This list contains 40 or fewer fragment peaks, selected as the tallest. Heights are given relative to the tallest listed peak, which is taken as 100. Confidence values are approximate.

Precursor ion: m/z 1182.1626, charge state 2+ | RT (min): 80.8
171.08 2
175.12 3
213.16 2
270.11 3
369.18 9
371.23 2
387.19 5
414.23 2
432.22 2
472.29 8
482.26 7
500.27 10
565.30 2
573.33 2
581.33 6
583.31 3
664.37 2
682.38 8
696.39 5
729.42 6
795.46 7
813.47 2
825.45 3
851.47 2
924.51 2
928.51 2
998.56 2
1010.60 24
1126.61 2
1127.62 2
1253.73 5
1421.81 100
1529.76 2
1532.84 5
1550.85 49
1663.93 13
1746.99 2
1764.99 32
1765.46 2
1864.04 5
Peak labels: y1 +R (175.12); y4 +PTV (472.29); y5 +T (573.33); y7 +GV (729.42); y10 +PAL (1010.60); y13 +GSV (1253.73); y15 +PA (1421.81); y16 +E (1550.85); y17 +I (1663.93); y18 +T (1764.99); y19 +V (1864.04); b4 (387.19); b5 +L (500.27); b8 +VTI (813.47); y16-H2O (1532.84); y18-H2O (1746.99); b3-H2O (270.11); b4-H2O (369.18); b5-H2O (482.26); b6-H2O (581.33); b7-H2O (682.38); b8-H2O (795.46); b9-H2O (924.51); int VL (213.16); int ASVL (371.23)
Best match: EASVLVTIEPAGSVPALGVTPTVR [99%]
Precursor mass error: -0.1 ppm
Intensity explained: 89%
Bonds covered: 12 of 23
Protein: Basement membrane-specific heparan sulfate proteoglycan core protein (HSPG2, P98160)
Location: 2417-2440
Species: Homo sapiens
Neutral mass: 2362.311 Da

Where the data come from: The biological source of the sample is Homo sapiens. Experimental condition: material: lung tissue; clinical group: adjacent non-malignant lung tissue; method: nanoLC-MS/MS, Q Exactive Plus, data-dependent, label-free. Fragmentation was done with HCD.